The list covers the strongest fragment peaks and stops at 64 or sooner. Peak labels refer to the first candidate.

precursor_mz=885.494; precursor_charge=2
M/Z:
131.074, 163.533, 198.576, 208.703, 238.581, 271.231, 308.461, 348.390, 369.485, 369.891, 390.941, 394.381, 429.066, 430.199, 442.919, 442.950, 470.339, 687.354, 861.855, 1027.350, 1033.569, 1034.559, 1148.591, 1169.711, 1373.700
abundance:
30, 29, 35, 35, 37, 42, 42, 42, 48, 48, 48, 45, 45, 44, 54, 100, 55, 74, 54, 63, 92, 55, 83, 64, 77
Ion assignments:
* 1033.569 = y9
* 1148.591 = y10
* 1373.700 = y12
* 687.354 = y12^2
Leading candidate: LGIIPQDPTLFEGTIR (0.60)

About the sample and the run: The sample was prepared from Arabidopsis thaliana. Recorded for this sample: strain: Col-0; extract: anti-YFP co-immunoprecipitate. The proteins underwent trypsin digestion. The instrument in this experiment was Q Exactive. Note that fragments of known charge are reported as if singly charged.